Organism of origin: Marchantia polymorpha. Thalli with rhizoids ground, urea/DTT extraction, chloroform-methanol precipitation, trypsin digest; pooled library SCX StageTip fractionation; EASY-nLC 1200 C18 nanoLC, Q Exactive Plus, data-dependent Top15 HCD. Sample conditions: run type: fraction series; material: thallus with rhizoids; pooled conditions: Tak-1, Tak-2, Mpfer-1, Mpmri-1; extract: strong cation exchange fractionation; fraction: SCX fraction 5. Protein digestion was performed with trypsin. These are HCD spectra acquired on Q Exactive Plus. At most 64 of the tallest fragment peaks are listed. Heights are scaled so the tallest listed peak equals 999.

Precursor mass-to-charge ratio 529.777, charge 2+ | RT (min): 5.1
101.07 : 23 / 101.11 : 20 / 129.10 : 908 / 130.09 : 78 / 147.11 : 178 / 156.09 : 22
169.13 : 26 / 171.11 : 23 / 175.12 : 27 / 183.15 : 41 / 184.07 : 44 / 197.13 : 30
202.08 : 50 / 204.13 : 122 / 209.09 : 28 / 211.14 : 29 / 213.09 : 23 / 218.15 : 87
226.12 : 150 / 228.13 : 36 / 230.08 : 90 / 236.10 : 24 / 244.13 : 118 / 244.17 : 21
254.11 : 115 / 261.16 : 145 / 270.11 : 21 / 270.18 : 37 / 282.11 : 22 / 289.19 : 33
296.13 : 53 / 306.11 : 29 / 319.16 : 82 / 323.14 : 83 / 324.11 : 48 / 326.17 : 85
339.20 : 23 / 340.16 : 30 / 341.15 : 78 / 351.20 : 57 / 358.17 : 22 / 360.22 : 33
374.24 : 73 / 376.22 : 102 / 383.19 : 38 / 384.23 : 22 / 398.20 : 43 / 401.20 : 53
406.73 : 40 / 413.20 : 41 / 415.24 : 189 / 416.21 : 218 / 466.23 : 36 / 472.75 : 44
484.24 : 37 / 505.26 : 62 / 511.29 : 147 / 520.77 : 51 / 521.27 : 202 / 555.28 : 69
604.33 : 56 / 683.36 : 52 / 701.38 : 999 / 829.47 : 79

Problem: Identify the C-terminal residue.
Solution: K, lysine.

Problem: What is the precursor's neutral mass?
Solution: 1057.539 Da, found by subtracting 1.00728 from the m/z and multiplying the difference by 2.

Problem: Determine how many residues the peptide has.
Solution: Number of residues: 10.

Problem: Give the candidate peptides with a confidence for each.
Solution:
#1 NDKPVESAAK - 99%

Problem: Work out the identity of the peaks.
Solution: 101.11 -> immonium K; 129.10 -> y1-H2O; 130.09 -> y1-NH3; 147.11 -> y1; 169.13 -> PV-CO internal; 197.13 -> PV internal; 202.08 -> a2; 218.15 -> y2; 230.08 -> b2; 244.13 -> y5-H2O++; 289.19 -> y3; 326.17 -> PVE internal; 340.16 -> b3-H2O; 341.15 -> b3-NH3; 351.20 -> y7++; 358.17 -> b3; 376.22 -> y4; 406.73 -> y8-NH3++; 413.20 -> PVES internal; 415.24 -> y8++; 472.75 -> y9++; 484.24 -> PVESA internal; 505.26 -> y5; 520.77 -> precursor-H2O++; 521.27 -> precursor-NH3++; 555.28 -> PVESAA internal; 604.33 -> y6; 701.38 -> y7; 829.47 -> y8

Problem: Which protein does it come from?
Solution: C2H2-type domain-containing protein (AXG93_93s1050, A0A176WS62), residues 921 to 930; number of other genes with the same peptide: 1.

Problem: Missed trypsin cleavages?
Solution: Missed sites: 0.